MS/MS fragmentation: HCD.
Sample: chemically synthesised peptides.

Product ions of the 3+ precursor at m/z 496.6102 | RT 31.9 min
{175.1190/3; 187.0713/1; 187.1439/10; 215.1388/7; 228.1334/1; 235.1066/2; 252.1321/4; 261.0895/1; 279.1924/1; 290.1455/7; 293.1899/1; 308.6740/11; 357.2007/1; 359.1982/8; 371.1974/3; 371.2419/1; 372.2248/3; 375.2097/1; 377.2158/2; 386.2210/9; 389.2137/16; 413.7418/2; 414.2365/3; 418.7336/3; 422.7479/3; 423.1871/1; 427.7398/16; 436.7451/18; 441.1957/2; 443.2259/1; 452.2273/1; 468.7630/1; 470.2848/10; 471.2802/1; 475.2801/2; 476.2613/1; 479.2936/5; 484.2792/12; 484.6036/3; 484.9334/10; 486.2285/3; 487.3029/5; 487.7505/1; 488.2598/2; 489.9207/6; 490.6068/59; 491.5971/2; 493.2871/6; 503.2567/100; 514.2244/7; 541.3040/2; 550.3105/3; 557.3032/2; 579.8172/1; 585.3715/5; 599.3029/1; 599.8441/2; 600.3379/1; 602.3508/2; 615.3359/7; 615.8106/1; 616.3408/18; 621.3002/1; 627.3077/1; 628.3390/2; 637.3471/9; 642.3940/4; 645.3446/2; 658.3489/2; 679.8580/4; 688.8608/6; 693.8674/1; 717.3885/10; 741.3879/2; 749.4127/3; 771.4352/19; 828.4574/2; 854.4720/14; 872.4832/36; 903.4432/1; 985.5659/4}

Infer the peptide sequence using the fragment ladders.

Precursor m/z = 496.6102, charge = 3+, neutral mass = 1486.809 Da.

For the y series, read from the C-terminus and start from water plus a proton (19.018):
y1 175.1190: +156.1012 = R
y2 290.1455: +115.0265 = D
y3 389.2137: +99.0682 = V
y4 503.2567: +114.0430 = N
y5 616.3408: +113.0841 = L/I
y6 717.3885: +101.0477 = T
MH+ - last y ion: 770.43 = residues left unassigned

b ladder, starting at 1.007 for a proton, read from the N-terminus:
b2 215.1388: +214.1315 = maybe L/I + T; order not shown
b3 371.2419: +156.1031 = R
b5 585.3715: +214.1296 = maybe L/I + T; order not shown
b6 642.3940: +57.0225 = G
b7 771.4352: +129.0412 = E
b8 872.4832: +101.0480 = T
b9 985.5659: +113.0827 = L/I

That gives [214.1315 Da]R[214.1296 Da]GETLNVDR; these steps do not settle the rest. Any L could be I.

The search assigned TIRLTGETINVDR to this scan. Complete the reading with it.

TI accounts for the 214.1315 gap (calc. 214.132).
LT accounts for the 214.1296 gap (calc. 214.132).
Total: 1486.810 Da calculated, 1486.809 Da from the precursor.

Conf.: high, 99%
Fragment assignments: {"175.1190": "y1", "187.0713": "internal-GE", "187.1439": "a2", "215.1388": "b2", "228.1334": "internal-IN", "252.1321": "y4++", "290.1455": "y2", "293.1899": "b5++", "308.6740": "y5++", "359.1982": "y6++", "371.2419": "b3", "377.2158": "b7-H2O++", "386.2210": "b7++", "389.2137": "y3", "427.7398": "b8-H2O++", "436.7451": "b8++", "443.2259": "y8-H2O++", "452.2273": "y8++", "484.2792": "b9-H2O++", "486.2285": "y4-NH3", "490.6068": "precursor-H2O+++", "493.2871": "b9++", "503.2567": "y4", "541.3040": "b10-H2O++", "550.3105": "b10++", "585.3715": "b5", "599.8441": "b11++", "616.3408": "y5", "628.3390": "y11-H2O++", "637.3471": "y11++", "642.3940": "b6", "717.3885": "y6", "771.4352": "b7", "854.4720": "b8-H2O", "872.4832": "b8", "985.5659": "b9"}